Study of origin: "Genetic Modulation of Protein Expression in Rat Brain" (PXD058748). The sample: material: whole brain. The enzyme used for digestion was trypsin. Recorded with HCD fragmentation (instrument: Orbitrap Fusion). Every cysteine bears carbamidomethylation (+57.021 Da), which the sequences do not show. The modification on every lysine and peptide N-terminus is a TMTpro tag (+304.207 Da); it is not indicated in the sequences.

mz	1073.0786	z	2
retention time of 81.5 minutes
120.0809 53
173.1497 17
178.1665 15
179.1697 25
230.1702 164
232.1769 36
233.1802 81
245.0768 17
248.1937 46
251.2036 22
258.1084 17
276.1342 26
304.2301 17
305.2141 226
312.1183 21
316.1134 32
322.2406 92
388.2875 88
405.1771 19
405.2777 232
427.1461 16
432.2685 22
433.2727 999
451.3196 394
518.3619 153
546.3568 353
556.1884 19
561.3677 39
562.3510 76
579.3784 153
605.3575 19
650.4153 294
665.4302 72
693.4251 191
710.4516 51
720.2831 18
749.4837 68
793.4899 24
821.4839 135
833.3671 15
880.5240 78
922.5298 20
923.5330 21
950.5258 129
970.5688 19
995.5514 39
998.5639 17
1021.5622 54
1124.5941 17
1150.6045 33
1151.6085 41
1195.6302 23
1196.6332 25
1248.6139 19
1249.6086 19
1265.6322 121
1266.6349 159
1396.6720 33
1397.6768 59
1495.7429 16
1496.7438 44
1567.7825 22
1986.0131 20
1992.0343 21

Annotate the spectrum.
  451.3196 y1
  579.3784 y2
  650.4153 y3
  749.4837 y4
  880.5240 y5
  995.5514 y6
  1124.5941 y7
  1195.6302 y8
  433.2727 b1
  546.3568 b2
  693.4251 b3
  821.4839 b4
  950.5258 b5
  1021.5622 b6
  1150.6045 b7
  1265.6322 b8
  1396.6720 b9
  1495.7429 b10
  561.3677 y2-H2O
  562.3510 y2-NH3
  1248.6139 b8-NH3
  405.2777 a1
  518.3619 a2
  665.4302 a3
  793.4899 a4
  922.5298 a5
  245.0768 int. ED
  258.1084 int. QE
  276.1342 int. FQ
  316.1134 int. AED
  405.1771 int. FQE
  120.0809 F immonium
  305.2141 tag ion
  923.5330 a5 isotope
  1151.6085 b7 isotope
  1196.6332 y8 isotope
  1249.6086 b8-NH3 isotope
  1266.6349 b8 isotope

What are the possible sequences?
#1 QIFQEAEDMVAQK [0.99]

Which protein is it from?
Spectrin beta chain (LOC314251, A6HCB4), residues 695 to 707 (other genes whose proteins hold it: 1).